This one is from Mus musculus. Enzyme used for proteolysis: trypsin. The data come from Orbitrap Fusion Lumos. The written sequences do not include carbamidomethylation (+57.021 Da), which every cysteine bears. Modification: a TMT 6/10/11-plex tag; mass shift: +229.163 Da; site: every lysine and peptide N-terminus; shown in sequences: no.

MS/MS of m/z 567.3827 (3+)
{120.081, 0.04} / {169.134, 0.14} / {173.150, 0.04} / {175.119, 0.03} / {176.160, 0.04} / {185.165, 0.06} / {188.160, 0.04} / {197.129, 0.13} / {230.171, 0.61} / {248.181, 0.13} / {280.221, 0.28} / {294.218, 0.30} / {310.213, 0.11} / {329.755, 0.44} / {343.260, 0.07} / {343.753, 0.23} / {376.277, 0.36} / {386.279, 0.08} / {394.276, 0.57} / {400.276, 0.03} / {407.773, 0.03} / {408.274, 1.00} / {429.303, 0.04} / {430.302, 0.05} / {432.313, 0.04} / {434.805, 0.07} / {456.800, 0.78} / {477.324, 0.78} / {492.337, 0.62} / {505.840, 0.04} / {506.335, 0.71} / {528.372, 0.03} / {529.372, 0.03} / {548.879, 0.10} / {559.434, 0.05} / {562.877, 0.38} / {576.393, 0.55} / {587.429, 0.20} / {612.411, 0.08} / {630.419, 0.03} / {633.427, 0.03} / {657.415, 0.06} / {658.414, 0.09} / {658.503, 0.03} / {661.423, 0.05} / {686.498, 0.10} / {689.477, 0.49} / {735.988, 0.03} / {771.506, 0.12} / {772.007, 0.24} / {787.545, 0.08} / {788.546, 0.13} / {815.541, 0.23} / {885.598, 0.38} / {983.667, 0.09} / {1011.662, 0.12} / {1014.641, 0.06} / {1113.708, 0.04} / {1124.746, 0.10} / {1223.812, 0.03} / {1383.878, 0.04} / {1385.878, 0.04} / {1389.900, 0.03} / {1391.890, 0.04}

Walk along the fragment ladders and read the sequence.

The precursor ion at m/z 567.3827 carries charge 3+, so its neutral mass is 1699.126 Da.

y series, C-terminal end first, starting from the mass of water plus a proton (19.018):
y1 376.277: +357.259 = K(+229.16)
y2 477.324: +101.047 = T
y3 576.393: +99.069 = V
y4 689.477: +113.084 = L/I
y5 788.546: +99.069 = V
y6 885.598: +97.052 = P
y7 1014.641: +129.043 = E
y8 1113.708: +99.067 = V
From the last y ion up to MH+: 586.43 = K(+229.16) with the terminal +229.16

Beginning at a proton (1.007), read the b ions from the N-terminus:
b1 587.429: +586.422 = K(+229.16) with the terminal +229.16
b2 686.498: +99.069 = V
b3 815.541: +129.043 = E
b5 1011.662: +196.121 = a gap consistent with P + V
b6 1124.746: +113.084 = L/I
b7 1223.812: +99.066 = V
Beyond the last b ion, up to the whole peptide (MH+, less water): 458.31 = a gap consistent with K(+229.16) + T

Matched peptide: KVEPVLVTK. Calculated mass: 1699.122 Da. The mass differences alone cannot distinguish L from I.

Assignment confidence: 99%
Peak assignments: 169.13 [internal PV-CO], 197.13 [internal PV], 230.17 [cleaved tag], 294.22 [b1++], 310.21 [internal PVL], 343.75 [b2++], 376.28 [y1], 408.27 [b3++], 456.80 [b4++], 477.32 [y2], 506.34 [b5++], 559.43 [a1], 562.88 [b6++], 576.39 [y3], 587.43 [b1], 612.41 [b7++], 658.50 [a2], 686.50 [b2], 689.48 [y4], 787.55 [a3], 788.55 [y5], 815.54 [b3], 885.60 [y6], 983.67 [a5], 1011.66 [b5], 1014.64 [y7], 1113.71 [y8], 1124.75 [b6], 1223.81 [b7]